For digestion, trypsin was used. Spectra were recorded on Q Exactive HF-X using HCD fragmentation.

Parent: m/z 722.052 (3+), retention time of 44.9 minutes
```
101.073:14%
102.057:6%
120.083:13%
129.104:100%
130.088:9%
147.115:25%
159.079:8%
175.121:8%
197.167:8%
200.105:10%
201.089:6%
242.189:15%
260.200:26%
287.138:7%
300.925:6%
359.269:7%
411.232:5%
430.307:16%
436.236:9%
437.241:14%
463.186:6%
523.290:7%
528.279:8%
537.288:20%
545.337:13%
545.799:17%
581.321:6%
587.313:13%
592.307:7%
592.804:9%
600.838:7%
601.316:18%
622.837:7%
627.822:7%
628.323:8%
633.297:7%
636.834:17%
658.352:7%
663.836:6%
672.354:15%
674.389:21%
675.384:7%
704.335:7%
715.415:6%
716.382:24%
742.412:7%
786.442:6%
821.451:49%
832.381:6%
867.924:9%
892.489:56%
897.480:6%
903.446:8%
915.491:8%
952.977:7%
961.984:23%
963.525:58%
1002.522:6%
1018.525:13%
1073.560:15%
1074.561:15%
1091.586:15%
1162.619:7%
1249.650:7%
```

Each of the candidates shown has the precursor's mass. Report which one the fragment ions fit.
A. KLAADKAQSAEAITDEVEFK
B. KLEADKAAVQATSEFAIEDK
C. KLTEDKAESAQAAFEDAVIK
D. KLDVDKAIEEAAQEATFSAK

KLTEDKAESAQAAFEDAVIK (C).

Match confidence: 0.99
Marked peaks:
- 147.115: y(1)
- 260.200: y(2)
- 359.269: y(3)
- 430.307: y(4)
- 545.337: y(5)
- 821.451: y(7)
- 411.232: y(7) 2+
- 892.489: y(8)
- 963.525: y(9)
- 1091.586: y(10)
- 1162.619: y(11)
- 1249.650: y(12)
- 961.984: y(18) 2+
- 1018.525: y(19) 2+
- 242.189: b(2)
- 587.313: b(5)
- 786.442: b(7)
- 915.491: b(8)
- 1002.522: b(9)
- 1073.560: b(10)
- 537.288: b(10) 2+
- 601.316: b(11) 2+
- 636.834: b(12) 2+
- 672.354: b(13) 2+
- 867.924: b(16) 2+
- 903.446: b(17) 2+
- 952.977: b(18) 2+
- 129.104: y(1)-H2O
- 130.088: y(1)-NH3
- 1074.561: y(10)-NH3
- 897.480: b(8)-H2O
- 528.279: b(10)-H2O 2+
- 592.307: b(11)-H2O 2+
- 592.804: b(11)-NH3 2+
- 627.822: b(12)-H2O 2+
- 628.323: b(12)-NH3 2+
- 663.836: b(13)-NH3 2+
- 716.382: parent-NH3 3+
- 159.079: internal SA
- 200.105: internal AQ
- 201.089: internal AE
- 287.138: internal SAQ
- 463.186: internal AFED
- 101.073: imm. Q
- 102.057: imm. E
- 120.083: imm. F